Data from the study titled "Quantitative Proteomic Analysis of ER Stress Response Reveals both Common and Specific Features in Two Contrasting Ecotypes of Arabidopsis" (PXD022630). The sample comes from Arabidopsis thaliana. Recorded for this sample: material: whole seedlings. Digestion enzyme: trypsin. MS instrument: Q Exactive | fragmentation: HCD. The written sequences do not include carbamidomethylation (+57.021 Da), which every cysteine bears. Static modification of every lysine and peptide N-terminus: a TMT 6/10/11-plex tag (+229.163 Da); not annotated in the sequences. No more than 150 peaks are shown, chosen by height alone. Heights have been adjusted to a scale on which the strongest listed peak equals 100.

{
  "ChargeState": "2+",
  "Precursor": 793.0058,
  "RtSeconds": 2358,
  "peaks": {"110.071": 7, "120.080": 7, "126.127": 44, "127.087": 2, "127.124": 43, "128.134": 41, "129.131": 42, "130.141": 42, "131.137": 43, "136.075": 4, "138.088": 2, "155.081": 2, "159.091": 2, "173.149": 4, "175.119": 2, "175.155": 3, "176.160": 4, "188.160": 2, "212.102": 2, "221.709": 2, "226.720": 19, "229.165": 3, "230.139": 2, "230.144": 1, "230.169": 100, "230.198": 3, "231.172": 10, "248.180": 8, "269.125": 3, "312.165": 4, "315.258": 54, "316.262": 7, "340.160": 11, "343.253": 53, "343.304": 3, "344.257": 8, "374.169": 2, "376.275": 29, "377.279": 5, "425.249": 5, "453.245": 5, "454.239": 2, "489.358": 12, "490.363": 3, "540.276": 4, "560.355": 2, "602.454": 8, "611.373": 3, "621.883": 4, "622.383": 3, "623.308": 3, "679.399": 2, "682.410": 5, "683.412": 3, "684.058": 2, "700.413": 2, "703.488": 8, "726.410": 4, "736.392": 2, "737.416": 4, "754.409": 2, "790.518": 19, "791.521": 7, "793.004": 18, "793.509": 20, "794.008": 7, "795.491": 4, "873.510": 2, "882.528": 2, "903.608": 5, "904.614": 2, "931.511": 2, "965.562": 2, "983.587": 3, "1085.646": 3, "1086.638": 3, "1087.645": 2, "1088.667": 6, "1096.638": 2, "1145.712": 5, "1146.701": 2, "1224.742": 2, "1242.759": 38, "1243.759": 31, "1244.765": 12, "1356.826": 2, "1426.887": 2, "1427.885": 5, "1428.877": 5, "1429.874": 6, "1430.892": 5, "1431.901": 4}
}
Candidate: IPGGGAISTLLK
ID confidence: near certain, 99%
Modified residues: only the fixed ones
Elemental formula: C67[13C]8H131N15[15N]2O19
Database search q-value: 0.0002
Neutral mass: 1583.997 Da
Order not fixed by the main ion series: none
Explained peaks: y1 376.275; y2 489.358; y3 602.454; y4 703.488; y5 790.518; y6 903.608; y9 1088.667; y10 1145.712; y11 1242.759; y11++ 621.883; b1 343.253; b5 611.373; b6 682.410; b7 795.491; b8 882.528; b9 983.587; b10 1096.638; y11-H2O 1224.742; b9-H2O 965.562; a1 315.258; precursor++ 793.004; internal PG-CO 127.087; internal PG 155.081; internal PGG 212.102; internal PGGG 269.125; internal PGGGA 340.160; internal PGGGAI 453.245; tag ion 230.169; reporter 126.127; reporter 127.124; reporter 128.134; reporter 129.131; reporter 130.141; reporter 131.137; tag ion isotope 231.172; a1 isotope 316.262; b1 isotope 344.257; y1 isotope 377.279; y2 isotope 490.363; y11++ isotope 622.383; b6 isotope 683.412; y5 isotope 791.521; precursor++ isotope 793.509; precursor++ 2nd isotope 794.008; y6 isotope 904.614; y10 isotope 1146.701; y11 isotope 1243.759; y11 2nd isotope 1244.765